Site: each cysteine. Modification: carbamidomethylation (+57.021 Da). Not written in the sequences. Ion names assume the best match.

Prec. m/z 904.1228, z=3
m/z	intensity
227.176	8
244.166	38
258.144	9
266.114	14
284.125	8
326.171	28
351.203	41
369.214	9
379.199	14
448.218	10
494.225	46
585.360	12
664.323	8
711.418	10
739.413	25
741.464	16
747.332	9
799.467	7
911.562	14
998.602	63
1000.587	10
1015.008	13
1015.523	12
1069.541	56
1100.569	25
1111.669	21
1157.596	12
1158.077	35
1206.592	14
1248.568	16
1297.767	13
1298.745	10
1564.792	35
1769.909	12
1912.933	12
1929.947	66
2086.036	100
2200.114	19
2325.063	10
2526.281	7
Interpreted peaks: y5 (585.360), y6 (741.464), y8 (911.562), y9 (998.602), y10 (1111.669), y11 (1297.767), y15 (1769.909), y16 (1929.947), y17++ (1015.008), y18 (2086.036), y20++ (1157.596), b3 (284.125), y2-H2O (258.144), y16-NH3 (1912.933), b3-H2O (266.114), b4-H2O (379.199), b5-H2O (494.225), b7-H2O (664.323), int. PID (326.171)
Interpretation: EGPIDLGVCNQDDWISAVRPVIEK, near certain, 99%
PTMs: only the fixed ones | Formula: C118H188N32O39S | Calculated monoisotopic mass: 2709.3432 Da | Backbone bonds with an ion: 12 of 23 | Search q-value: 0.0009 | Protein's organism: Danio rerio | Precursor neutral mass: 2709.347 Da | Order not shown by the fragments: E1-P3, D5-L6, N10-D13, A17-V18, P20-K24

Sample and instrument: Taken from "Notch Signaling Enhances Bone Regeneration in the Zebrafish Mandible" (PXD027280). Source organism: Danio rerio. The study asks how Notch signaling affects bone regeneration after mandibular injury in zebrafish, using pharmacological Notch inhibition and conditional transgenic Notch stimulation. Proteomics of the regenerating mandible tissue was used to examine how Notch shapes the metabolic landscape of the callus. Recorded for this sample: material: regenerating mandible tissue. Digested with trypsin. Instrument = Q Exactive HF. Peaks come from MaxQuant's processed lists, in which most multiply charged fragments are given as 1+.